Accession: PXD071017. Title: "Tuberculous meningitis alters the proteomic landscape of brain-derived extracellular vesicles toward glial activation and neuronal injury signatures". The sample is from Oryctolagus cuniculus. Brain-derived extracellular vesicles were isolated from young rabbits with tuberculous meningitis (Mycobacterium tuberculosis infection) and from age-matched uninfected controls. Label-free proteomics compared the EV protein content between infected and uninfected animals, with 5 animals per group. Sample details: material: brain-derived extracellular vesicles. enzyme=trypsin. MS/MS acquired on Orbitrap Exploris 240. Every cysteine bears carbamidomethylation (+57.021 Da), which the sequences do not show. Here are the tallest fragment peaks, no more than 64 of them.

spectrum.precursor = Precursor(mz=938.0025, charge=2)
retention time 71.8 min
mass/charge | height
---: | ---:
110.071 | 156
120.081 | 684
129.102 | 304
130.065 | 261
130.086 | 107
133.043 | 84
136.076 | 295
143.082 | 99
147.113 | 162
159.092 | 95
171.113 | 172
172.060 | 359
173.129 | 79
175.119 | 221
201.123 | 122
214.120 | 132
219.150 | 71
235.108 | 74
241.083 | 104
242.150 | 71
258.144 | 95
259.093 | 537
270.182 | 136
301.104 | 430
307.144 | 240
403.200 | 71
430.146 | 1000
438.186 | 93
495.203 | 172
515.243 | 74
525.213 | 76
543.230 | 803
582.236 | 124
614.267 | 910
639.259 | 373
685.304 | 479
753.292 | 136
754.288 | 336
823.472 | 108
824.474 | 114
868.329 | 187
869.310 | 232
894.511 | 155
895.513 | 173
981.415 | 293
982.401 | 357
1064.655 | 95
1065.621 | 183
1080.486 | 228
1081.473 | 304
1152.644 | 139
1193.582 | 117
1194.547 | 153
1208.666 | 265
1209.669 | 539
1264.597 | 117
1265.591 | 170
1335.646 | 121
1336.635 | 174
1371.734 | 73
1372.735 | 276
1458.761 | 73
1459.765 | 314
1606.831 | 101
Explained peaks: y1 175.119 | y7 823.472 | y8 894.511 | y12 1208.666 | y13 1371.734 | y14 1458.761 | b2 171.113 | b3 270.182 | immonium F 120.081 | immonium Y 136.076 | y7 iso1 824.474 | y8 iso1 895.513
Peptide call: IGVFSYGSGLAATLYSLR - 90%
Modified residues: none
Share of listed intensity explained: 17%
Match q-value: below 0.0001
Protein match: Hydroxymethylglutaryl-CoA synthase (HMGCS1, G1SJY8)
Species: Oryctolagus cuniculus
Residues whose order the peaks leave open: I1-G2, G7-L10, A12-L17